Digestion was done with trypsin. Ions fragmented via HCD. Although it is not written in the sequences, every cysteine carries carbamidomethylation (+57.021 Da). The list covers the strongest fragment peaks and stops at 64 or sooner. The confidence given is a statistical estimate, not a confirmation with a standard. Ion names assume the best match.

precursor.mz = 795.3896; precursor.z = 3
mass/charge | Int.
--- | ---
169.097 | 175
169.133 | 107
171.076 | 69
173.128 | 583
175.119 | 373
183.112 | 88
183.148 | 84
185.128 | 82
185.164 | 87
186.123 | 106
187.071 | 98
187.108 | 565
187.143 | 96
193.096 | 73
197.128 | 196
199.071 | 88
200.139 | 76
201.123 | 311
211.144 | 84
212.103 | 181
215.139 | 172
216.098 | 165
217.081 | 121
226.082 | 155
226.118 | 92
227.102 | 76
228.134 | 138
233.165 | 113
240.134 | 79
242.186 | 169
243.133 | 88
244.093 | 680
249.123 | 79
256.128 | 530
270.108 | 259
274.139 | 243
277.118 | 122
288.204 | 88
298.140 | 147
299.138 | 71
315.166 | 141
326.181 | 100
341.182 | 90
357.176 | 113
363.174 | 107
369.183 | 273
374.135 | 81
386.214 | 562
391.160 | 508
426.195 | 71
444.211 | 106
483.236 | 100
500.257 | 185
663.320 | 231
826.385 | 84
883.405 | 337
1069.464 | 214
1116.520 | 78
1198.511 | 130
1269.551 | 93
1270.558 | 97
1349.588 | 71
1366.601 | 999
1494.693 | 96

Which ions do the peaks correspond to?
169.097: b2-H2O; 173.128: int(SI-CO); 175.119: y1; 183.112: int(SI-H2O); 187.071: int(EG); 187.108: b2; 200.139: int(IN-CO); 201.123: int(SI); 212.103: int(NP); 216.098: int(NE-CO); 226.082: int(NE-H2O); 228.134: int(IN); 242.186: int(LK); 244.093: int(NE); 249.123: int(EF-CO); 256.128: b3-H2O; 274.139: b3; 277.118: int(EF); 298.140: int(PAE); 315.166: int(SIN); 357.176: int(INE); 386.214: y4; 391.160: int(NEF); 444.211: int(SINE); 500.257: y5; 663.320: y6; 826.385: y7; 883.405: y8; 1069.464: y10; 1198.511: y11; 1269.551: y12; 1270.558: y12 isotope; 1366.601: y13; 1494.693: y14

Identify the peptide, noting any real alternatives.
SVSINEFLKPAEGEGYYNPGGR (confidence 99%)